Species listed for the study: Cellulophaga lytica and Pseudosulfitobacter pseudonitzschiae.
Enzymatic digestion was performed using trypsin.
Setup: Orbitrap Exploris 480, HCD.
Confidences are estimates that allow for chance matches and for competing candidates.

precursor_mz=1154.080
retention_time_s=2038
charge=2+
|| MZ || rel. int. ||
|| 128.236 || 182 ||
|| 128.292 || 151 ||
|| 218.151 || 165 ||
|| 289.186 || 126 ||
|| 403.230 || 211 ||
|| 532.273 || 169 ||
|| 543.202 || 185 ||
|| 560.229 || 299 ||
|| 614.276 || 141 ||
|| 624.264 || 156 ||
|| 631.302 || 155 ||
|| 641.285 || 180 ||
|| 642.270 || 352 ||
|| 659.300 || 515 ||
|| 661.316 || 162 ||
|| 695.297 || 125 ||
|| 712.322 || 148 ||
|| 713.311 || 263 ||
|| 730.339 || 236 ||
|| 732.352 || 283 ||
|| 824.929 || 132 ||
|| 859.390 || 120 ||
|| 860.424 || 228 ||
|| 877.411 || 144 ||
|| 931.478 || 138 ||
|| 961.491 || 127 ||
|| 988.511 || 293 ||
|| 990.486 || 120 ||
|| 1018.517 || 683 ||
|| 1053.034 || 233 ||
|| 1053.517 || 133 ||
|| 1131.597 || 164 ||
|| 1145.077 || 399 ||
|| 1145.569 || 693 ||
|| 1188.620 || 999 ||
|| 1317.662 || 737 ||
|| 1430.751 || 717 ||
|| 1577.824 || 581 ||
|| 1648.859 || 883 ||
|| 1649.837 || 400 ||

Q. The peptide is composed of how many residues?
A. It has 22 residues.

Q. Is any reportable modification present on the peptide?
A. No, there is none to report.

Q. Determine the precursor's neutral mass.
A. That works out to 2306.145 Da: (m/z − 1.00728) × 2.

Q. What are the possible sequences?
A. TTENNVAFLEGLGTKAEENAAK (high)

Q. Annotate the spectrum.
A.
  218.151 y2
  289.186 y3
  403.230 y4
  532.273 y5
  661.316 y6
  732.352 y7
  961.491 y9
  1018.517 y10
  1131.597 y11
  1188.620 y12
  1317.662 y13
  1430.751 y14
  1577.824 y15
  1648.859 y16
  824.929 y16^2
  931.478 y18^2
  988.511 y19^2
  1053.034 y20^2
  560.229 b5
  659.300 b6
  730.339 b7
  877.411 b8
  990.486 b9
  543.202 b5-17
  641.285 b6-18
  642.270 b6-17
  712.322 b7-18
  713.311 b7-17
  859.390 b8-18
  631.302 a6
  1145.077 precursor-18^2
  1145.569 precursor-17^2

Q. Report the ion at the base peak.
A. Ion: y12. m/z: 1188.620. Corresponds to the last 12 residues (GLGTKAEENAAK), charge 1+.

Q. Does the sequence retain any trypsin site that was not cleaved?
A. 1 left uncut: after K15.

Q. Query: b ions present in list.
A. b5, b6, b7, b8 and b9.